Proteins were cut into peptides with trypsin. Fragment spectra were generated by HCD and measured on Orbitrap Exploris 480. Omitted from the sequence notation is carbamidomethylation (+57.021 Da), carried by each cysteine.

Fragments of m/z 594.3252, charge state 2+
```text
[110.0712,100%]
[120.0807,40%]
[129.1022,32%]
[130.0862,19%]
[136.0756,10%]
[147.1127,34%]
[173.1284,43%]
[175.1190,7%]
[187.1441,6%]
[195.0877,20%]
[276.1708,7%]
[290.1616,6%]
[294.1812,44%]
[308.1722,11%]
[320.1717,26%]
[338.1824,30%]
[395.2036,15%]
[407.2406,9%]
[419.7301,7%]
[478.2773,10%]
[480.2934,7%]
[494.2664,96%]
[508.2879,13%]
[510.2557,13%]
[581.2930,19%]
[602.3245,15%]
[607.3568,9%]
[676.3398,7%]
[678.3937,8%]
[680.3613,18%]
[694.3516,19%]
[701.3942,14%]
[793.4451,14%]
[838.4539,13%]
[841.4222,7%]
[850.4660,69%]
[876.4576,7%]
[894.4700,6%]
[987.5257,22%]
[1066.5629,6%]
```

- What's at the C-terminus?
  K = lysine.

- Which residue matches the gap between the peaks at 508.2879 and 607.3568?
  Gap: 99.0689 | Match: valine (V) | Residue mass: 99.0684

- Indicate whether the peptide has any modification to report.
  None to report.

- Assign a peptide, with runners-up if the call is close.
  {"SIHGLVASEFK": "firm"}

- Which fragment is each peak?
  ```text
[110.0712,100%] [imm(H)]
[120.0807,40%] [imm(F)]
[129.1022,32%] [y1-H2O+]
[130.0862,19%] [y1-NH3+]
[136.0756,10%] [?]
[147.1127,34%] [y1+]
[173.1284,43%] [a2+]
[175.1190,7%] [?]
[187.1441,6%] [?]
[195.0877,20%] [int(HG)]
[276.1708,7%] [y2-H2O+]
[290.1616,6%] [?]
[294.1812,44%] [y2+]
[308.1722,11%] [int(IHG)]
[320.1717,26%] [b3-H2O+]
[338.1824,30%] [b3+]
[395.2036,15%] [b4+]
[407.2406,9%] [int(HGLV)]
[419.7301,7%] [?]
[478.2773,10%] [?]
[480.2934,7%] [a5+]
[494.2664,96%] [y9++]
[508.2879,13%] [b5+]
[510.2557,13%] [y4+]
[581.2930,19%] [y5+]
[602.3245,15%] [?]
[607.3568,9%] [b6+]
[676.3398,7%] [?]
[678.3937,8%] [b7+]
[680.3613,18%] [y6+]
[694.3516,19%] [?]
[701.3942,14%] [?]
[793.4451,14%] [y7+]
[838.4539,13%] [?]
[841.4222,7%] [?]
[850.4660,69%] [y8+]
[876.4576,7%] [b9-H2O+]
[894.4700,6%] [b9+]
[987.5257,22%] [y9+]
[1066.5629,6%] [?]
```

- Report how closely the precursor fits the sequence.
  Calculated m/z 594.3246 implies an error of +1.0 ppm.

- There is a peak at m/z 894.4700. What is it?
  mz=894.4700; ion=b9+; description=the first 9 residues (SIHGLVASE), charge 1+

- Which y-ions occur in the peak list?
  y1, y2, y4, y5, y6, y7, y8 and y9.

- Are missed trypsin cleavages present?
  Missed cleavages: none.